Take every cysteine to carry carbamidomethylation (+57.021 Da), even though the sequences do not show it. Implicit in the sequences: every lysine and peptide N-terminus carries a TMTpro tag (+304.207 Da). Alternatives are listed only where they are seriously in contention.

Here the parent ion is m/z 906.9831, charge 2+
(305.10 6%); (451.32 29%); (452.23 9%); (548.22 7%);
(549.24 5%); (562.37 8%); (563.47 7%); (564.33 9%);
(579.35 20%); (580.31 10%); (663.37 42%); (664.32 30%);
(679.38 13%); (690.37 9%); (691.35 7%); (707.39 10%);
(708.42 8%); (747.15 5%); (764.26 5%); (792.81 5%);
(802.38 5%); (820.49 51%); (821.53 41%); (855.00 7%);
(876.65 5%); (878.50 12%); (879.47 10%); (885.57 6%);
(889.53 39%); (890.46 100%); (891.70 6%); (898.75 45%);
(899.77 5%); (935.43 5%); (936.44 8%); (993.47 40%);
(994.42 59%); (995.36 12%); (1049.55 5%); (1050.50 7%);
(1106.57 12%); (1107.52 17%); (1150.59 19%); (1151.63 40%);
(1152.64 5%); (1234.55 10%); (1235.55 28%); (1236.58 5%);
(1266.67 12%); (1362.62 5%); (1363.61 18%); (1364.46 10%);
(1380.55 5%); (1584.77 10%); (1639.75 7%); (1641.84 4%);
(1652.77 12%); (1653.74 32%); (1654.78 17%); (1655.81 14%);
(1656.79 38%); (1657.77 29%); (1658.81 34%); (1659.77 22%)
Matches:
* GGEDTNDLQQK, 99%
Modifications: only the fixed ones | Chemical formula: C63[13C]14H127N17[15N]4O28 | Calculated mass: 1811.9511 Da | Backbone bonds with an ion: 8 of 10 | Taxon: Homo sapiens | Observed mass: 1811.952 Da
Fragment ions:
* 451.32 = y1 +K
* 579.35 = y2 +Q
* 707.39 = y3 +Q
* 820.49 = y4 +L
* 935.43 = y5 +D
* 1049.55 = y6 +N
* 1150.59 = y7 +T
* 548.22 = b3 +GGE
* 663.37 = b4 +D
* 764.26 = b5 +T
* 878.50 = b6 +N
* 993.47 = b7 +D
* 1106.57 = b8 +L
* 1234.55 = b9 +Q
* 1362.62 = b10 +Q
* 562.37 = y2-NH3
* 690.37 = y3-NH3
* 452.23 = y1 iso1
* 580.31 = y2 iso1

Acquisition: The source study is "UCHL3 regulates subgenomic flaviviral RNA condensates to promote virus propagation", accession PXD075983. Sampled organism(s): Homo sapiens. Recorded for this sample: strain: HEK293; material: streptavidin pulldown of cell lysate; extract: biotinylated proteins (BASU proximity labelling, streptavidin enrichment); mixed conditions: ZIKV sfRNA-BoxB or control RNA motif, Zika virus or mock infection. Proteins were subjected to digestion with trypsin. Which instrument and fragmentation? Q Exactive HF and CID. Fragment m/z values are accurate only to about 0.5.